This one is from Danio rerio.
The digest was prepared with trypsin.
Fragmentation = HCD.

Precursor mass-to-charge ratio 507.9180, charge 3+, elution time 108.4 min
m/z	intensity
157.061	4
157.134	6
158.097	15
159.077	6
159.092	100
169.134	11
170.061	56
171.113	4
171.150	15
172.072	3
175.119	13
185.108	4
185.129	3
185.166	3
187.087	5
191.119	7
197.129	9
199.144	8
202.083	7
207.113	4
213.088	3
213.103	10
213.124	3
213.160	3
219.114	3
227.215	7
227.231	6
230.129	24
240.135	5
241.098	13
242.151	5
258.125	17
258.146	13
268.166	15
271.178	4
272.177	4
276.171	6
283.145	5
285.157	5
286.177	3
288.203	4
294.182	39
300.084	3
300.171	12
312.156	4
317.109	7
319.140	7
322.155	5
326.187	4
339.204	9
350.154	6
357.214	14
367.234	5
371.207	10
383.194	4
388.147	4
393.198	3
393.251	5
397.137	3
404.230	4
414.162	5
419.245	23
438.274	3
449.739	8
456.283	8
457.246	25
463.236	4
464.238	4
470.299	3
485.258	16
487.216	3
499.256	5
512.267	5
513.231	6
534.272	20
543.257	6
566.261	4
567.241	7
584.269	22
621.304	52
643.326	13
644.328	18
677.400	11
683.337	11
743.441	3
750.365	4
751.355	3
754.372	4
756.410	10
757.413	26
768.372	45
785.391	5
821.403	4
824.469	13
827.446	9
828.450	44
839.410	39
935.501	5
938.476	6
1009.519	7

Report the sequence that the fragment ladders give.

With m/z 507.9180 and charge 3+, the precursor has a neutral mass of 1520.732 Da.

y ions, from the C-terminus, starting at water plus a proton (19.018):
y1 175.119: +156.101 = R
y2 288.203: +113.084 = L/I
y3 419.245: +131.042 = M
y4 534.272: +115.027 = D
y5 621.304: +87.032 = S
y6 768.372: +147.068 = F
y7 839.410: +71.038 = A
y8 938.476: +99.066 = V
y9 1009.519: +71.043 = A
MH+ - last y ion: 512.22 = a gap, not read here

b-ion series, N-terminus onward, starting at 1.007 (a proton):
b2 202.083: +201.076 = a gap, perhaps N + S
b3 317.109: +115.026 = D
b4 414.162: +97.053 = P
b5 513.231: +99.069 = V
b6 584.269: +71.038 = A
b7 683.337: +99.068 = V
b8 754.372: +71.035 = A

Putting the steps together: <gap 201.076>DPVAVAFSDMLR. This is not a full sequence. Leu and Ile weigh the same, so both are written L.

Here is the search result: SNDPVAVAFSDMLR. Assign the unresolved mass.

Gap 201.076 -> SN (201.075)
Peptide mass: 1520.729 Da (calculated).

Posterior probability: 99%
Marked peaks: 175.12 y1, 202.08 b2, 242.15 int AVA, 268.17 int PVA, 271.18 y2-17, 288.20 y2, 300.08 b3-17, 312.16 int DPV, 317.11 b3, 367.23 int PVAV, 383.19 int DPVA, 397.14 b4-17, 414.16 b4, 419.25 y3, 438.27 int PVAVA, 513.23 b5, 534.27 y4, 566.26 b6-18, 567.24 b6-17, 584.27 b6, 621.30 y5, 683.34 b7, 750.37 y6-18, 754.37 b8, 768.37 y6, 821.40 y7-18, 839.41 y7, 938.48 y8, 1009.52 y9
Looks chimeric with: VVSAVLQFGNIVFK, 3+, precursor 507.63. Ions: 199.14 b2, 286.18 b3, 294.18 y2, 357.21 b4, 393.25 y3, 456.28 b5, 677.40 y6, 824.47 y7